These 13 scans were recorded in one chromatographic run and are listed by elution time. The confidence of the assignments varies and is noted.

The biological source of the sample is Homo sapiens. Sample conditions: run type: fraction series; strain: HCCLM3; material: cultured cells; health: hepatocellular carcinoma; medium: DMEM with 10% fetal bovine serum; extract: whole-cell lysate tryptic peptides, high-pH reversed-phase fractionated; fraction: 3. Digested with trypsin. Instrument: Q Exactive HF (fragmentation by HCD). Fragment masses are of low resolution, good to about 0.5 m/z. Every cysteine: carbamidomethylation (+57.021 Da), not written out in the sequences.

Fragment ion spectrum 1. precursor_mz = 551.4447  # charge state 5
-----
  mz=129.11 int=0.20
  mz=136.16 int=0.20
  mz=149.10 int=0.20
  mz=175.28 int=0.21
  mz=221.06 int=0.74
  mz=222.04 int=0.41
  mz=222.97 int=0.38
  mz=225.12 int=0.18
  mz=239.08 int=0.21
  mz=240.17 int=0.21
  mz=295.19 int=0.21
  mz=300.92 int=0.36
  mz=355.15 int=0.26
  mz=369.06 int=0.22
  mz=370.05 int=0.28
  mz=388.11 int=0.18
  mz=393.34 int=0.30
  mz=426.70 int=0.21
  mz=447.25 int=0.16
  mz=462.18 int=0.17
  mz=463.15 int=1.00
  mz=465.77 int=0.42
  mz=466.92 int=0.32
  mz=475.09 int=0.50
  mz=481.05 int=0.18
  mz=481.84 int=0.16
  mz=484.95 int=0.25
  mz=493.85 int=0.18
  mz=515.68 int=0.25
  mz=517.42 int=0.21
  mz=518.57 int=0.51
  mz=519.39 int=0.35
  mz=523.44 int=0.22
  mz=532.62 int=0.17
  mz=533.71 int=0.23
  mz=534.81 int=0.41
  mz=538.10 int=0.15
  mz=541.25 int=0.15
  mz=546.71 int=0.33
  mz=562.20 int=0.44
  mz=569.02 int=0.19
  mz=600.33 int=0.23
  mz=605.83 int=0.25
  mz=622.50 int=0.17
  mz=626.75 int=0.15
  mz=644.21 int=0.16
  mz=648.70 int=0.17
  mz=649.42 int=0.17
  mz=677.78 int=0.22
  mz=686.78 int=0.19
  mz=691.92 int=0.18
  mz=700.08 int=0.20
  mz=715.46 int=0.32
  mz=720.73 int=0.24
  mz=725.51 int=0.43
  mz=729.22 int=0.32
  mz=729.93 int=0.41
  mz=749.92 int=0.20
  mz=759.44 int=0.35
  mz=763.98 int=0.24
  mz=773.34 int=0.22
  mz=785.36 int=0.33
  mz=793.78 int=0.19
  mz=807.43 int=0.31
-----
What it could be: {"SGQSSRGERHGSSSGSSSSYGQHGSGSR": "99%"}
What each peak is: y5 463.15; y8 785.36; b15++ 729.22; y8++ 393.34; y6 600.33; y1 175.28; imm(Y) 136.16; b5 447.25

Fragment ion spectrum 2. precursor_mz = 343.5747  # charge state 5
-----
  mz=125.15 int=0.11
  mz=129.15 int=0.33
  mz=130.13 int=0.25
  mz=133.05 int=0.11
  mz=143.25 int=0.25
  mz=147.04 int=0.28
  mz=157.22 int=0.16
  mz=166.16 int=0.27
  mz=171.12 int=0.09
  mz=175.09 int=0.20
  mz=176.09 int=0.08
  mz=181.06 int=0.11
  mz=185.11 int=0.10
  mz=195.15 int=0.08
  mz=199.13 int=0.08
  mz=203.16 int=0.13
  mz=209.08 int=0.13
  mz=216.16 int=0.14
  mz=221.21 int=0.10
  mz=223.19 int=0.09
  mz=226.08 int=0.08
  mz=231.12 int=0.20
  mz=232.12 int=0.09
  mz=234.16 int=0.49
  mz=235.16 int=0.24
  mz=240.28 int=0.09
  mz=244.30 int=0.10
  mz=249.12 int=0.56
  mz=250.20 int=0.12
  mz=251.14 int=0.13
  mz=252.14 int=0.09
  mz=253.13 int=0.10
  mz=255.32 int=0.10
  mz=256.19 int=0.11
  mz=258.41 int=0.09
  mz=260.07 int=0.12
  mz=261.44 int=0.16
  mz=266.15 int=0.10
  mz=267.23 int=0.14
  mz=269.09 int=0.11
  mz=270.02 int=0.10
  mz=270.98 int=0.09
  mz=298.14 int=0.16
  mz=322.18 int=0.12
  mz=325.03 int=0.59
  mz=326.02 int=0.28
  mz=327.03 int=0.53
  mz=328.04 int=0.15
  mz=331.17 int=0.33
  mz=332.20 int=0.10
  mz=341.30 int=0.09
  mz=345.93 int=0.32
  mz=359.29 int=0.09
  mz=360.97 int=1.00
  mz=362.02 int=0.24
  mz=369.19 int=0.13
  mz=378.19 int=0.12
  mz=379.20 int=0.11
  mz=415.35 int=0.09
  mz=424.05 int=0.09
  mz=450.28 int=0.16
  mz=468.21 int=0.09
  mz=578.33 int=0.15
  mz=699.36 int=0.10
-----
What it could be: {"KHEEAIHAVACHPSK": "99%"}
What each peak is: b2-NH3 249.12; y2 234.16; y1-H2O 129.15; y3 331.17; y1 147.04; y6 699.36; b2 266.15; y4 468.21

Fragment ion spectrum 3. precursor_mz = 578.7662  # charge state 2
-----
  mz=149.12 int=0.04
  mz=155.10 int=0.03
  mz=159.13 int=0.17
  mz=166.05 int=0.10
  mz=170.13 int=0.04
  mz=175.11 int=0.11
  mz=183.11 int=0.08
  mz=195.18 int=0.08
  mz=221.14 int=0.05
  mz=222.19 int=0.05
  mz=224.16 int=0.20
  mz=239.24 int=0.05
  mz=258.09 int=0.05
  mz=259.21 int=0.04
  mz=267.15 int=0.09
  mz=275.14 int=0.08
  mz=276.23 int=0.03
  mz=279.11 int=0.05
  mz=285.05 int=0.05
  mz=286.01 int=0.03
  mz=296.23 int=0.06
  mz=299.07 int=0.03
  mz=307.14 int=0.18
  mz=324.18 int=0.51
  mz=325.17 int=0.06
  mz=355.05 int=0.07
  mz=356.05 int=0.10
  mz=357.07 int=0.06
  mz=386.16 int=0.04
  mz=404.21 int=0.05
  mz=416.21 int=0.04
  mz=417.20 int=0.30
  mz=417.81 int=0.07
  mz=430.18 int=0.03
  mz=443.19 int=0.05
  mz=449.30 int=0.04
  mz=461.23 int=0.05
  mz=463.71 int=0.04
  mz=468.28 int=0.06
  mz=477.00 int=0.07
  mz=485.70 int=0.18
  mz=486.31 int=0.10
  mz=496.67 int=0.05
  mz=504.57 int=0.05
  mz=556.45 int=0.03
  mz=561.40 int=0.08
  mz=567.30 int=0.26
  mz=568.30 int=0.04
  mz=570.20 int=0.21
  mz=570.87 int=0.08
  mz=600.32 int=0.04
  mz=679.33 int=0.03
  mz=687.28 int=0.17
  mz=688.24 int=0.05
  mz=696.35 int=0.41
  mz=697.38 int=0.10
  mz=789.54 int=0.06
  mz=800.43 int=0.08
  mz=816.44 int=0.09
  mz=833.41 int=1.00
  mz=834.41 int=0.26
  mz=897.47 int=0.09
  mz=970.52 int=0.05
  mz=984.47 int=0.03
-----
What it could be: {"WHHEYQTR": "99%"}
What each peak is: y6 833.41; b2 324.18; y5 696.35; y6++ 417.20; y6 13C 834.41; y4 567.30; y7++ 485.70; b2-NH3 307.14; y1 175.11; y5 13C 697.38; y6-NH3 816.44; y4-H2O++ 275.14; a2 296.23; b3 461.23; b3-H2O 443.19; y3 404.21; y7 970.52; y2-H2O 258.09; y4 13C 568.30; y3-H2O 386.16; y2 276.23; y5-NH3 679.33

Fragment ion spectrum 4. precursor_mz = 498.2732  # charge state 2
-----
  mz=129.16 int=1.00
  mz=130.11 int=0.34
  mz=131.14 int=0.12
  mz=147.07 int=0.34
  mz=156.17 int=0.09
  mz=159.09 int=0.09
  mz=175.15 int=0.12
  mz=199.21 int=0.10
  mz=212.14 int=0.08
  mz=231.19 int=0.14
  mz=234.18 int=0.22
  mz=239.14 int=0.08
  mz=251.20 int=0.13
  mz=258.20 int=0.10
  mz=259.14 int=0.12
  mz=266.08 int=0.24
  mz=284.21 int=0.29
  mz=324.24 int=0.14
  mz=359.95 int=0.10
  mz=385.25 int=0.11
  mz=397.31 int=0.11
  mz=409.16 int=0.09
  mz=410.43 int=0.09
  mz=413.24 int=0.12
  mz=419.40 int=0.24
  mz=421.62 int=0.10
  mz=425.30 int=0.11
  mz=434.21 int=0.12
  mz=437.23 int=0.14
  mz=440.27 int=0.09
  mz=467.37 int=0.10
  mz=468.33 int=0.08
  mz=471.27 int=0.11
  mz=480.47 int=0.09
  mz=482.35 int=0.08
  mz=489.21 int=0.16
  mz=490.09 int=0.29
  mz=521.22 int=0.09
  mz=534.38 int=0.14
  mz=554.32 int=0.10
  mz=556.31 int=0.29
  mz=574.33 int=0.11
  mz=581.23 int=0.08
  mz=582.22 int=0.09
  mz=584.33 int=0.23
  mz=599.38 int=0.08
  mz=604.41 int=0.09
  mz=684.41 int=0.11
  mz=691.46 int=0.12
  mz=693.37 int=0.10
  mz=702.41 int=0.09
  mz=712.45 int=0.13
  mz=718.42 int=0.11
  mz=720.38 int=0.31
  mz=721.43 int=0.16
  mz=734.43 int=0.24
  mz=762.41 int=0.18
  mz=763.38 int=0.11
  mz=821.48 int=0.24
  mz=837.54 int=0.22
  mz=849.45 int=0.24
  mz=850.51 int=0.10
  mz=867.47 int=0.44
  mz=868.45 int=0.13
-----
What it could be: {"KFADHLHK": "80%", "KFHDALHK": "15%"}
Different peptides fit this precursor.
What each peak is (best match): y1-H2O 129.16; y7 867.47; y1 147.07; y6 720.38; y2 284.21; b7 849.45; y6 13C 721.43; parent-H2O++ 489.21; y4 534.38; y7 13C 868.45; b6 712.45; y7++ or a4 434.21; b2-NH3 259.14; y3 397.31; b7 13C 850.51; b2-H2O 258.20; y6-H2O 702.41; b5 599.38

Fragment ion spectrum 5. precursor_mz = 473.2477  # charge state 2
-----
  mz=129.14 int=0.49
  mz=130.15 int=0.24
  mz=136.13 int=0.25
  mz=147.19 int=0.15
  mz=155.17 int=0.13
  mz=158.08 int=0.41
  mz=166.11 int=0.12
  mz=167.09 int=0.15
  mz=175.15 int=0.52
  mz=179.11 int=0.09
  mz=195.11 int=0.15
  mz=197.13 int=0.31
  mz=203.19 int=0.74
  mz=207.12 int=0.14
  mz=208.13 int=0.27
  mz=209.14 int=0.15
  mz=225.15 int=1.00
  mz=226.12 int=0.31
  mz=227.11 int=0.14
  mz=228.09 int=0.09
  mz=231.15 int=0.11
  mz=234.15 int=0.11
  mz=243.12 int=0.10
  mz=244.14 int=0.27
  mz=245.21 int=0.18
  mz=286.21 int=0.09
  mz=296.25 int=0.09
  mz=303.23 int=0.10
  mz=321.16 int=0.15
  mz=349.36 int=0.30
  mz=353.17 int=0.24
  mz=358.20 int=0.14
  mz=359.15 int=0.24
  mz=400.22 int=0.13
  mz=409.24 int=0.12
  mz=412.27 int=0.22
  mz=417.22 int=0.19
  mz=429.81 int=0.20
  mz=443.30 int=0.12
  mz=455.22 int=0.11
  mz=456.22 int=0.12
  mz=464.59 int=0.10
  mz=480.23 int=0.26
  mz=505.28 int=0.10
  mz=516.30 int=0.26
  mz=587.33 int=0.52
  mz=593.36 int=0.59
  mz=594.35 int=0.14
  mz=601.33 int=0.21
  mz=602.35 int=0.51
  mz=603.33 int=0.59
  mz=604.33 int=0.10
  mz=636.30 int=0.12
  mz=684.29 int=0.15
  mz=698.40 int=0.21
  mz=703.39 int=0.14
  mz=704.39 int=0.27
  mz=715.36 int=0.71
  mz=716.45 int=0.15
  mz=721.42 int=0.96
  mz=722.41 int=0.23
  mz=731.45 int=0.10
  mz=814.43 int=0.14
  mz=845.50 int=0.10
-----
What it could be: {"SHQLAAYR": "99%"}
What each peak is: b2 225.15; y6 721.42; y5 593.36; y1 175.15; y1-NH3 158.08; a2 197.13; y6-NH3 704.39; y4 480.23; imm(Y) 136.13; b3 353.17; y6 13C 722.41; y7++ 429.81; y2-NH3 321.16; b2-H2O 207.12; y5 13C 594.35; y3 409.24

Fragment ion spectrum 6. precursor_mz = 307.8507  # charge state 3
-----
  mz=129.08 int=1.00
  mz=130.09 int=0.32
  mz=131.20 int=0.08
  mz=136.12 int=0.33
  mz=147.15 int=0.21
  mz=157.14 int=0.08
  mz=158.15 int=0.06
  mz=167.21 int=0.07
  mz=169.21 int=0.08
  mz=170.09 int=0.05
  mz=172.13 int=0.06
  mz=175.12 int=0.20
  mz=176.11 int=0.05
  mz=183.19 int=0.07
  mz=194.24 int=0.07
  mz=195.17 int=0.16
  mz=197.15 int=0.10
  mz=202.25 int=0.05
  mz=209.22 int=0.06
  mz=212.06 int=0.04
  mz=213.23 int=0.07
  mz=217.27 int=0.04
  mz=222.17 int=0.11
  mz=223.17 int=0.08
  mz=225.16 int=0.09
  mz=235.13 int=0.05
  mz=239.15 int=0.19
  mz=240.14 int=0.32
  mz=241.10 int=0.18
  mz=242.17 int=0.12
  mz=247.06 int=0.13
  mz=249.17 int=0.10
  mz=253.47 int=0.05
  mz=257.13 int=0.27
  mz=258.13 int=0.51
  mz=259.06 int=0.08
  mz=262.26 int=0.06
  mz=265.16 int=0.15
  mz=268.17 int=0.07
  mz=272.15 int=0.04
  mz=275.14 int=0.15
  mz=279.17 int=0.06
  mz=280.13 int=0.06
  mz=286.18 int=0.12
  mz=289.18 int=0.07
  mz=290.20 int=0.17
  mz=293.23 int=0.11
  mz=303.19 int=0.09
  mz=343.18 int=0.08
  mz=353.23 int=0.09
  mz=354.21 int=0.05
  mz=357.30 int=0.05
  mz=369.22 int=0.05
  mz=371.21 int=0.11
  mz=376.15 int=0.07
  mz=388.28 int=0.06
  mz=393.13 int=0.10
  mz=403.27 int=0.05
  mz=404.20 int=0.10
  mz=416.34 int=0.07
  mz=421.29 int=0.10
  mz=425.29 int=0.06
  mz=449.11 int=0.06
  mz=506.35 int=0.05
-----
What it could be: {"IKEYIQK": "75%"}
What each peak is: y1-H2O 129.08; imm(Y) 136.12; y2-H2O 257.13; y1 147.15; y2 275.14; b3 371.21; b3-H2O 353.23; b2-NH3 225.16; a3 343.18

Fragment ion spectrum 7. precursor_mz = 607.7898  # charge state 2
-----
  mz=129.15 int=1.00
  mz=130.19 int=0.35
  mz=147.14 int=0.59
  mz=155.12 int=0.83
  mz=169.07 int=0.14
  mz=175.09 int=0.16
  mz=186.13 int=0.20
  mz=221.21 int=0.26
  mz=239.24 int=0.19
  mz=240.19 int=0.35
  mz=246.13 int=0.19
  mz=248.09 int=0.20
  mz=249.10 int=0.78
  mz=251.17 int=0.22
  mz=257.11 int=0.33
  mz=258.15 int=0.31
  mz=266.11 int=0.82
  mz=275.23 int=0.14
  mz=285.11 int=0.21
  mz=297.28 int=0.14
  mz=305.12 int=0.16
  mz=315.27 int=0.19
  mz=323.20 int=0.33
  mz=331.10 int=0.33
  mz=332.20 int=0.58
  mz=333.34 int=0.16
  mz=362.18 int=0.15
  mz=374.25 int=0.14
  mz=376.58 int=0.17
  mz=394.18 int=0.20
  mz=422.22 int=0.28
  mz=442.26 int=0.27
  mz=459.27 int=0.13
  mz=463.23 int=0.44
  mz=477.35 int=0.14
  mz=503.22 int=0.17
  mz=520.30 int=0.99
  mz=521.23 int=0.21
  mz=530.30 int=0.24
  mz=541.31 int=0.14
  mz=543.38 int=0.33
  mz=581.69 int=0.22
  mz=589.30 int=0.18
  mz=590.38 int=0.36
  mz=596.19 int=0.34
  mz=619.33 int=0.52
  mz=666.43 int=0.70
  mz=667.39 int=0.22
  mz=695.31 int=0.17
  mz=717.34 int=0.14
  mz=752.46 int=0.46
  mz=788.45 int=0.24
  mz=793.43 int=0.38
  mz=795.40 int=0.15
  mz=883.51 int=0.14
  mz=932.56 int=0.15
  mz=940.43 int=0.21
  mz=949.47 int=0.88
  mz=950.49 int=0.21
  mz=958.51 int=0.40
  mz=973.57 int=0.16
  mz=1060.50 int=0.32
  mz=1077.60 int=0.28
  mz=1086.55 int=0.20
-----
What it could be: {"QHSSGQENTVK": "99%"}
What each peak is: y1-H2O 129.15; y9 949.47; b2 266.11; b2-NH3 or b5++ 249.10; y1 147.14; y5 590.38; b4-H2O 422.22; y9 13C 950.49; y10 1086.55; b2-H2O 248.09; y2 246.13

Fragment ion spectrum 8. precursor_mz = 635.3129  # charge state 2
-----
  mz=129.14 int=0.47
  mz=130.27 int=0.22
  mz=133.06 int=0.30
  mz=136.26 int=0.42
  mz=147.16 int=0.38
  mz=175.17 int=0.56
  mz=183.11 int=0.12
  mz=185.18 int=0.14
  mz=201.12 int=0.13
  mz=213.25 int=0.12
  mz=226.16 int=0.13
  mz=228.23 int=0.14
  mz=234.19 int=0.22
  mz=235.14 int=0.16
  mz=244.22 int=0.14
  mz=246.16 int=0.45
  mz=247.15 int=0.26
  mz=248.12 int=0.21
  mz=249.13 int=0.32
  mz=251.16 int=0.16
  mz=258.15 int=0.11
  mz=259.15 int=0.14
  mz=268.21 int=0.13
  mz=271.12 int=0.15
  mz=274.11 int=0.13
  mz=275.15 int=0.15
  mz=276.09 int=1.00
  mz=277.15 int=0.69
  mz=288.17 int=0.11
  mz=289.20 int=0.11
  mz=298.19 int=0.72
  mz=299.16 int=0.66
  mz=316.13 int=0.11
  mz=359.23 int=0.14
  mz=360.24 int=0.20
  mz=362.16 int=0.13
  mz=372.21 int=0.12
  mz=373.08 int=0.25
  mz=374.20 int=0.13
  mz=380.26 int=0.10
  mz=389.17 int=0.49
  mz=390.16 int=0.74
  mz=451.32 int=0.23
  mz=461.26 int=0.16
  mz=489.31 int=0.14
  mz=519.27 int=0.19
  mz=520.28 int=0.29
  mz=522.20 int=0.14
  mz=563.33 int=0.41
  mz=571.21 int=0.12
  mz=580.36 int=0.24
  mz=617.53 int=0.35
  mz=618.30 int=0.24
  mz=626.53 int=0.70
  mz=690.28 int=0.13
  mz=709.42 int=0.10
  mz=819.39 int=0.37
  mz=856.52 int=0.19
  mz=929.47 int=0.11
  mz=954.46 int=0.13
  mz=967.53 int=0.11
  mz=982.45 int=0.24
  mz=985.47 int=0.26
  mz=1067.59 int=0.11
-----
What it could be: {"QREFEEYIR": "99%"}
What each peak is: parent-H2O++ 626.53; y1 175.17; imm(Y) 136.26; y4-NH3 563.33; b6 819.39; y7 985.47; b7 982.45; y4 580.36; y3 451.32; y6 856.52; b5 690.28; a7 954.46; b2-NH3 268.21; a8 1067.59; y7-H2O 967.53; y2 288.17; y5 709.42

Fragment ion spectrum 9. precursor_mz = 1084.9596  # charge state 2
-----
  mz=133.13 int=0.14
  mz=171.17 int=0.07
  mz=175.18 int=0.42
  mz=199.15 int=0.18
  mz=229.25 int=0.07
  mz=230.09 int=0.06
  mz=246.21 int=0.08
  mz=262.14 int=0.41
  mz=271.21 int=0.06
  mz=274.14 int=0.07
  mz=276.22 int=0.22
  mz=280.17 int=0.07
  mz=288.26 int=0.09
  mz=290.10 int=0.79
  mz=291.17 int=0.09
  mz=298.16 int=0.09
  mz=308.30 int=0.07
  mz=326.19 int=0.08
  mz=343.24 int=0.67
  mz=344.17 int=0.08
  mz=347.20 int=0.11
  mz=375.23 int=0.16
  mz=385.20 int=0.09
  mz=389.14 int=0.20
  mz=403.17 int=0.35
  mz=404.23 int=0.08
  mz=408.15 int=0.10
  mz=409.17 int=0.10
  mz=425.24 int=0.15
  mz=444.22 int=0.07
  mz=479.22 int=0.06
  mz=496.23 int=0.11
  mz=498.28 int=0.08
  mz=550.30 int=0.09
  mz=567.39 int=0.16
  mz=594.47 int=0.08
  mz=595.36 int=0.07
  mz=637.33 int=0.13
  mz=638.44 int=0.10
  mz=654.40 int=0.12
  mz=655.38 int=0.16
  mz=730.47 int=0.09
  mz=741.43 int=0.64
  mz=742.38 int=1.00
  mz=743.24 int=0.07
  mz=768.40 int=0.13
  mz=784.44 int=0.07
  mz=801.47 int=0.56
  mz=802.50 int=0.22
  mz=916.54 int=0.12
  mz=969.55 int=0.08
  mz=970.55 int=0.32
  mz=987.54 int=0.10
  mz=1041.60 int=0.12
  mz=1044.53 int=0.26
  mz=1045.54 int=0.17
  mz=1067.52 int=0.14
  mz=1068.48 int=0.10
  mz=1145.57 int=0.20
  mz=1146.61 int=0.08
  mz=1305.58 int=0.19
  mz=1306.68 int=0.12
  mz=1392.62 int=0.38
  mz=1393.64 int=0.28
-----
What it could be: {"CELCDVSCTGADAYAAHIR": "99%"}
What each peak is: b2 290.10; y7 801.47; y1 175.18; a2 262.14; y13 1392.62; b3 403.17; y13 13C 1393.64; y10 1044.53; y7 13C 802.50; y11 1145.57; y12 1305.58; y10 13C 1045.54; y5 567.39; a3 375.23; y3 425.24; a1 133.13; y8 916.54; y12 13C 1306.68; y4 496.23; y3-NH3 408.15; y9 987.54; y2 288.26; b3-H2O 385.20; y5-NH3 550.30; y6 730.47; y11 13C 1146.61; y9-H2O 969.55; b3 13C 404.23; y7-NH3 784.44; y2-NH3 271.21; y4-NH3 479.22

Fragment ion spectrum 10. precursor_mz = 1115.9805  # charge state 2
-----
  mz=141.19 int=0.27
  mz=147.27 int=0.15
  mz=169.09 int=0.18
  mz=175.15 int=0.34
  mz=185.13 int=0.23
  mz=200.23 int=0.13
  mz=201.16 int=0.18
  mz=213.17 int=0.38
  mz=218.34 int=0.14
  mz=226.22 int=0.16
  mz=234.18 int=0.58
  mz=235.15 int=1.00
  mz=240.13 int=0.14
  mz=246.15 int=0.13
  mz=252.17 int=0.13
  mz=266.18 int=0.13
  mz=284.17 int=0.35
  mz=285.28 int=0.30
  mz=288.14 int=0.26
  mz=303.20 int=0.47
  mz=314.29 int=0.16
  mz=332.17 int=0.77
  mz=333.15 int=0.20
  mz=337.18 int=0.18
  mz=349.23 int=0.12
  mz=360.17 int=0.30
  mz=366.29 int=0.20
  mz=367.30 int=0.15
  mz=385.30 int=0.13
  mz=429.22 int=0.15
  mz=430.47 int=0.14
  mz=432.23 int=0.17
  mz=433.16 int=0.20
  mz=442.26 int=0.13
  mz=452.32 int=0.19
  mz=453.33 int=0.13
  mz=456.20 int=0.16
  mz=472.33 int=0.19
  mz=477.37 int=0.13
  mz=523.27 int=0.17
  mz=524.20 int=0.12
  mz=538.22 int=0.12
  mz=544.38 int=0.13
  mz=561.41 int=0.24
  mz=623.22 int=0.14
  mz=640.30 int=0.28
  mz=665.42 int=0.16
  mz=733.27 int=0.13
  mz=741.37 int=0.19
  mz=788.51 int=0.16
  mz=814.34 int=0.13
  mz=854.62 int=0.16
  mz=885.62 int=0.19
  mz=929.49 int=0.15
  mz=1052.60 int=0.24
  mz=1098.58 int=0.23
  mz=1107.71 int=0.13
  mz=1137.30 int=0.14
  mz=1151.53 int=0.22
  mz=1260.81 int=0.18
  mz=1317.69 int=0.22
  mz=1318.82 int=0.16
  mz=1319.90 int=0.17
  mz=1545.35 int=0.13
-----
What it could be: {"HPDFADACGLMNNNIEEQR": "99%"}
What each peak is: b2 235.15; b3-H2O 332.17; y2 303.20; y1 175.15; y4 561.41; y11 1317.69; y3 432.23; y11 13C 1318.82; b12++ or b6-H2O 665.42; y6 788.51

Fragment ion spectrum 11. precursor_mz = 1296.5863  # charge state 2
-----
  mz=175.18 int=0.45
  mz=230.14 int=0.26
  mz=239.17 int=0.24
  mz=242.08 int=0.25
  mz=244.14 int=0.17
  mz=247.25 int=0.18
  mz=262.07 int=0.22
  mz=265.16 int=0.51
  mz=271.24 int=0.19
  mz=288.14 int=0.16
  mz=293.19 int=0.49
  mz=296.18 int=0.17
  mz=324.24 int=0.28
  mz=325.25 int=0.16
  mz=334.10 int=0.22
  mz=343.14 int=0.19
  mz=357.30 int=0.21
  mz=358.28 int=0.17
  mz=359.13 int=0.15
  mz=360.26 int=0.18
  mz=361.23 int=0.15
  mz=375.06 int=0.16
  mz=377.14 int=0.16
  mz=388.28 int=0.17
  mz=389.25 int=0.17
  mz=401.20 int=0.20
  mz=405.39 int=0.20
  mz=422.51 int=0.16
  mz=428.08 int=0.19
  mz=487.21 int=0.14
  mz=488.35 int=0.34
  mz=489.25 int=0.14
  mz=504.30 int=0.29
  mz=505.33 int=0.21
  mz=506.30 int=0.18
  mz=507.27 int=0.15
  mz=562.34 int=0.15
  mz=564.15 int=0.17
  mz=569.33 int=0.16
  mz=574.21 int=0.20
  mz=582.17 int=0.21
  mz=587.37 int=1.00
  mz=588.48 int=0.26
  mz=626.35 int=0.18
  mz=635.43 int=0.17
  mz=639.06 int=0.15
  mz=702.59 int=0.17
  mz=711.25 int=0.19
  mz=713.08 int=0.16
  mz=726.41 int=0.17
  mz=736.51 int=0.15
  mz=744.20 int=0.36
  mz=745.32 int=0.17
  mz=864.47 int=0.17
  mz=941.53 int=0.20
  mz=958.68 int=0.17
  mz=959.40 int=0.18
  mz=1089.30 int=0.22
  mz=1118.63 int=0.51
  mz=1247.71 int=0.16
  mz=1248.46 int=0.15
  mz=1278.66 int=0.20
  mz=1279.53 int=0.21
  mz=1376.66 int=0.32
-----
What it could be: {"EYLQTHWEEEECQQDVSLLR": "99%"}
What each peak is: y5 587.37; a2 265.16; y9 1118.63; b2 293.19; y1 175.18; y4 488.35; y11 1376.66; y5 13C 588.48; y8-NH3 or b7-NH3 941.53; y3 401.20; y2-NH3 271.24; b5 635.43; y6 702.59; y8 958.68; b3-H2O 388.28; y2 288.14; y10 1247.71; y4 13C 489.25

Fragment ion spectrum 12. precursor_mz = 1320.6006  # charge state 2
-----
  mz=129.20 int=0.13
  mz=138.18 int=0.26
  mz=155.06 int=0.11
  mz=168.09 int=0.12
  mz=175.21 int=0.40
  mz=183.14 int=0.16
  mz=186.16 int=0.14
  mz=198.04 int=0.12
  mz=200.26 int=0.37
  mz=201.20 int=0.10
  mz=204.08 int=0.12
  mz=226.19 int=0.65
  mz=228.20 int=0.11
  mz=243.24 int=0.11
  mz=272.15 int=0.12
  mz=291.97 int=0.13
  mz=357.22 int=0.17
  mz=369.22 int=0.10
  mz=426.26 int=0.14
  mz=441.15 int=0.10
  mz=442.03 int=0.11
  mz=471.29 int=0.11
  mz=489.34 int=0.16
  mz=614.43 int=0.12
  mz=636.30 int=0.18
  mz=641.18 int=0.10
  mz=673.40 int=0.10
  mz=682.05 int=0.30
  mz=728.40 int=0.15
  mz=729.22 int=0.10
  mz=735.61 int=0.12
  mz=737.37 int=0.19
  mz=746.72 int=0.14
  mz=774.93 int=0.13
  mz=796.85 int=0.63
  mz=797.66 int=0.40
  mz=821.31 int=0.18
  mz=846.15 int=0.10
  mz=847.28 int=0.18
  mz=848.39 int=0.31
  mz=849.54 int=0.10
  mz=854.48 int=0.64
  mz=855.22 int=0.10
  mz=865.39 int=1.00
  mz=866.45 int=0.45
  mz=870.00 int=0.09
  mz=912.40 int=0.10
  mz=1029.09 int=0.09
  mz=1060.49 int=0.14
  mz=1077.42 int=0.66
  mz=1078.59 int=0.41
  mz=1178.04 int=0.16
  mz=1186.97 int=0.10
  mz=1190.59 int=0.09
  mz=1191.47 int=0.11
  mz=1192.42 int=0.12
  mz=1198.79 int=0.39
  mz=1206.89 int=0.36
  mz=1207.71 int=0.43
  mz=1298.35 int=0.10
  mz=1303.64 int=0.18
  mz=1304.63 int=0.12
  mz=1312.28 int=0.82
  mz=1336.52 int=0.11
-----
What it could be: {"NIPQMSFDDTEREPDQTFSLNR": "99%"}
What each peak is: y7 865.39; y9 1077.42; y14++ 854.48; y13++ 796.85; y7 13C 866.45; y9 13C 1078.59; y1 175.21; a2 200.26; y20++ or y10 1206.89; y7-NH3 848.39; y11++ 682.05; y6 737.37; y5 636.30; y4 489.34; y9-NH3 1060.49; y2-NH3 272.15; b2 228.20; y4-H2O 471.29; y7-NH3 13C 849.54; y17++ 1029.09

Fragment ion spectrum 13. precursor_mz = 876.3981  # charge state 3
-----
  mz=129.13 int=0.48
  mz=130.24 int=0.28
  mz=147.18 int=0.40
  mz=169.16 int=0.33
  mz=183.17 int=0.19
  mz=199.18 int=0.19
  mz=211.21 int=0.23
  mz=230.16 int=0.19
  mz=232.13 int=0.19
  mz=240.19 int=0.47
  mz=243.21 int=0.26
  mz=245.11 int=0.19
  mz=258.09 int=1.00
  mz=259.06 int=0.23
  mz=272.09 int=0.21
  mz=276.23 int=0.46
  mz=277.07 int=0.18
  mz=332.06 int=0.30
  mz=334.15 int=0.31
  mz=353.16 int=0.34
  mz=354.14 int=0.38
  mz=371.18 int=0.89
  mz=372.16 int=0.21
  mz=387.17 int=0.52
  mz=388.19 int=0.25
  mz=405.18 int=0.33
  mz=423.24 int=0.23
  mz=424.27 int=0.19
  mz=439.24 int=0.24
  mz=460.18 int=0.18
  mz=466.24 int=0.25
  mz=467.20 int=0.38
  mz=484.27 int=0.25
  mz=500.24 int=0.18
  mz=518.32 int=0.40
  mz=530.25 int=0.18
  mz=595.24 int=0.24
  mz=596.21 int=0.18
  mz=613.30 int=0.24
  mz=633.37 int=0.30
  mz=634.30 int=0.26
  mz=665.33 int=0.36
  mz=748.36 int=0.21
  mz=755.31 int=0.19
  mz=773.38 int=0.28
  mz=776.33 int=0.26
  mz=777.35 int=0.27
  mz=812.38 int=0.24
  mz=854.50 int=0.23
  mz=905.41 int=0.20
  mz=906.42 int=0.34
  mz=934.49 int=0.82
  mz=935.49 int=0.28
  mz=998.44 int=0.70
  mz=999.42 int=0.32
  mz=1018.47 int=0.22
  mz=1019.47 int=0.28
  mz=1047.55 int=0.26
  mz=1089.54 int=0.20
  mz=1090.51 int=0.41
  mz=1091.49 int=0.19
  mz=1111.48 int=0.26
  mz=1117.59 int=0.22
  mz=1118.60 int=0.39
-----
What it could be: {"QELIECVANSDEQLGEM[Oxidation]FLEEK": "99%"}
What each peak is: b2 258.09; b3 371.18; y8 998.44; y3-H2O or b6++ 387.17; y1-H2O 129.13; y2 276.23; y4 518.32; y1 147.18; b3-NH3 354.14; b4-NH3 467.20; y5 665.33; b3-H2O 353.16; y3 405.18; y8 13C 999.42; b6 773.38; y9 1111.48; b4 484.27; b4-H2O 466.24; b5-H2O 595.24; b5 613.30; y6 812.38; b3 13C 372.16; a2 230.16; b6-H2O 755.31